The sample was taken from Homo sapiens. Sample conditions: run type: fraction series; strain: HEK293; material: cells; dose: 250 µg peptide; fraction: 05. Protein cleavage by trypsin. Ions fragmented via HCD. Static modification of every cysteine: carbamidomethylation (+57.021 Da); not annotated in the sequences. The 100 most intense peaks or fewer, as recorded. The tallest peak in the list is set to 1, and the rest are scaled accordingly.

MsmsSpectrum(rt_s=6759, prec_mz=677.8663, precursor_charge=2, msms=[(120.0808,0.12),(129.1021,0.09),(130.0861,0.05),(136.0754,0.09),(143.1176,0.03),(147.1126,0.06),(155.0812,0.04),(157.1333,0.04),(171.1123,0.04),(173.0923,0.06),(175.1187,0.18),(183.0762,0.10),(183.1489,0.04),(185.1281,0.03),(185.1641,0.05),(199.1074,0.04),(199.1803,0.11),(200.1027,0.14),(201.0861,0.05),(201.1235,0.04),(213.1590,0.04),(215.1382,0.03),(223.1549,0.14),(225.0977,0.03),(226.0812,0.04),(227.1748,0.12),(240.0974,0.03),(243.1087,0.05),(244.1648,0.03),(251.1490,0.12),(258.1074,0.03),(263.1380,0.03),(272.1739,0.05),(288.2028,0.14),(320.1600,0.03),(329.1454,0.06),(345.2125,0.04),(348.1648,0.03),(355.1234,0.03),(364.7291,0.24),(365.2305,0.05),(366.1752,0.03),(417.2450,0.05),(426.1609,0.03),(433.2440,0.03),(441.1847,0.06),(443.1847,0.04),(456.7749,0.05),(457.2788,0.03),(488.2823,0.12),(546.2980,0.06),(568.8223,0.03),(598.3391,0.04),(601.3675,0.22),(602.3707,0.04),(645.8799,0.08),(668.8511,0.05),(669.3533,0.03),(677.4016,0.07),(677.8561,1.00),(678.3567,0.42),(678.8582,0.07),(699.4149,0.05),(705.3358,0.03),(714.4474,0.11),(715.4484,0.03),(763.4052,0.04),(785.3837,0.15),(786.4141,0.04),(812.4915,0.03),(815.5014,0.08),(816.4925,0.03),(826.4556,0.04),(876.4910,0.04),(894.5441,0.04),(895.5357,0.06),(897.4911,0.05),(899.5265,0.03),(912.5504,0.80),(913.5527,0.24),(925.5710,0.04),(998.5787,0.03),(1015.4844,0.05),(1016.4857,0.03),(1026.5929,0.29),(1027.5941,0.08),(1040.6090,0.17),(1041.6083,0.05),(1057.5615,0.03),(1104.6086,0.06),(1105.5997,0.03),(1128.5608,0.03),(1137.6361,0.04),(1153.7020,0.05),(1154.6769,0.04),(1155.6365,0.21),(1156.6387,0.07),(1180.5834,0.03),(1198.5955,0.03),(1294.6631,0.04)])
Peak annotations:
y1 +R: 175.1187
y2 +L: 288.2028
y3 +E: 417.2450
y4 +A: 488.2823
y5 +L: 601.3675
y6 +L: 714.4474
y7 +T: 815.5014
y8 +P: 912.5504
y8++: 456.7749
y9 +N: 1026.5929
y10 +Q[+0.9840]: 1155.6365
b2 +AQ: 200.1027
b3 +Q[+0.9840]: 329.1454
b4 +N: 443.1847
y8-H2O: 894.5441
b2-NH3: 183.0762
b4-NH3: 426.1609
internal-LA-CO: 157.1333
internal-PT-CO: 171.1123
internal-AE-CO: 173.0923
internal-LA: 185.1281
internal-PT: 199.1074
internal-LL-CO: 199.1803
internal-AE: 201.0861
internal-TL: 215.1382
internal-LL: 227.1748
internal-QQ[+0.9840]: 258.1074
y8++ isotope: 457.2788
y5 isotope: 602.3707
y6 isotope: 715.4484
y8 isotope: 913.5527
y9 isotope: 1027.5941
y10 isotope: 1156.6387
Sequences that fit:
* AQQ[+0.9840]NPTLLAELR (confidence 0.98)
Modified residues: deamidation on Q3
Matched intensity: 43%
Backbone bonds with an ion: 10 of 11